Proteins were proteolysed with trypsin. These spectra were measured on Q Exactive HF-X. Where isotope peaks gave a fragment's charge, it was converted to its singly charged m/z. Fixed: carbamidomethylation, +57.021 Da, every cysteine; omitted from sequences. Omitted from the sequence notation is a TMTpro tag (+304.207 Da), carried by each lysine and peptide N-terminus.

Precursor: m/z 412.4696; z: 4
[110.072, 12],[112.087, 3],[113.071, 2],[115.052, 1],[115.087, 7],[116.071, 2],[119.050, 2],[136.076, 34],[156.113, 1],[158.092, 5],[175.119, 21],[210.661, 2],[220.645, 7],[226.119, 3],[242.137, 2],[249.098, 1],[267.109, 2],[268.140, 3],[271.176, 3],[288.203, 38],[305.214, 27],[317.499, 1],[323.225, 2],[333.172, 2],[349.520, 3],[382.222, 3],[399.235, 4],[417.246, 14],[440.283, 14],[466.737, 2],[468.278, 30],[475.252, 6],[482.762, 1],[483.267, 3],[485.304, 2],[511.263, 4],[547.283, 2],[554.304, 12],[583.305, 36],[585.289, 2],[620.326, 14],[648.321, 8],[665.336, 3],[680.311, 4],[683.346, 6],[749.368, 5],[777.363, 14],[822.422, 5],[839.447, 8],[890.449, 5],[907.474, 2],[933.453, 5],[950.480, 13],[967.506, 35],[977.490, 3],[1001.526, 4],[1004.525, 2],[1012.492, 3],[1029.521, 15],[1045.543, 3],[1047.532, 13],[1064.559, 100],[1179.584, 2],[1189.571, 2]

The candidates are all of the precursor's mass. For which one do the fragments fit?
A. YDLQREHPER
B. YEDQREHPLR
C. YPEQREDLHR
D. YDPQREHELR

Choice D (YDPQREHELR). Matched b and y ions: 5 for A, 4 for B, 4 for C and 13 for D.

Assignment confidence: 99%
Fragment matches: 110.072 = Imm-H, 112.087 = Imm-R-17, 136.076 = Imm-Y, 158.092 = y1-17, 175.119 = y1, 226.119 = int. PQ, 249.098 = int. EH-18, 267.109 = int. EH, 271.176 = y2-17, 288.203 = y2, 305.214 = whole tag, 333.172 = y5-18^2+, 382.222 = int. PQR, 399.235 = y3-18, 417.246 = y3, 440.283 = a1, 468.278 = b1, 475.252 = y7-18^2+, 482.762 = b5^2+, 511.263 = int. PQRE, 547.283 = b6^2+, 554.304 = y4, 583.305 = b2, 648.321 = int. PQREH, 665.336 = y5-18, 683.346 = y5, 777.363 = int. PQREHE, 822.422 = y6-17, 839.447 = y6, 950.480 = y7-17, 967.506 = y7, 1047.532 = y8-17, 1064.559 = y8, 1179.584 = y9